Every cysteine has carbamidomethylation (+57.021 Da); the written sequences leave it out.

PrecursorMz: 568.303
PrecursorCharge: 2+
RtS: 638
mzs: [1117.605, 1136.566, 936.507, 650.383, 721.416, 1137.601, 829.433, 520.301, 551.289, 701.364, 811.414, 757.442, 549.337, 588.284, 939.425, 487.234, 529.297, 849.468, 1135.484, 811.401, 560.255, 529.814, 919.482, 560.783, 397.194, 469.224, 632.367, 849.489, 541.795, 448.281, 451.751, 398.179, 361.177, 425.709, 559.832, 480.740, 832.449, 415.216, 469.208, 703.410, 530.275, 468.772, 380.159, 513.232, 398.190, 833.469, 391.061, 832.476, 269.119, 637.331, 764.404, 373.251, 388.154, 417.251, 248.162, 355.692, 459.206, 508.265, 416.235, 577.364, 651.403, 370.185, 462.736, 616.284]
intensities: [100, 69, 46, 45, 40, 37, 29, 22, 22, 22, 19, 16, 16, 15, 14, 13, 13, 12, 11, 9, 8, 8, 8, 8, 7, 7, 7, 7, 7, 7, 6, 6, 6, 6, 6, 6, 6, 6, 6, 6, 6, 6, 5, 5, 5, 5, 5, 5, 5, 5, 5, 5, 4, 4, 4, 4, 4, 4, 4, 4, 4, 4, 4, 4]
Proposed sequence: QASQATTSITK
Assignment confidence: 0.99
Lower-ranked matches: n/a
Chemical formula: C46H82N14O19; Theoretical neutral mass: 1134.5881 Da; Share of listed intensity explained: 24%; Residues the ladder does not order: Q1-A2, S8-I9, T10-K11
Fragment matches: 936.507 [y9+], 650.383 [y6+], 721.416 [y7+], 849.468 [y8+], 919.482 [y9-NH3+], 632.367 [y6-H2O+], 448.281 [y4+], 361.177 [internal-ATTS], 832.449 [y8-NH3+], 469.208 [b5-NH3+], 703.410 [y7-H2O+], 248.162 [y2+], 416.235 [y8-H2O++]

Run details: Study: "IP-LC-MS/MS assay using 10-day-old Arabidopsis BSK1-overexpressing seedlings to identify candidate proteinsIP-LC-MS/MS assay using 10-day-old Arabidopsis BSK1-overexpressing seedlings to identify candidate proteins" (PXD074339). Sample from Arabidopsis thaliana. The study seeks proteins that interact with the kinase BSK1 in Arabidopsis. The sample: material: seedlings; time: 10 days; extract: anti-GFP immunoprecipitation. The protease used was trypsin. MS instrument: timsTOF Pro | fragmentation: CID.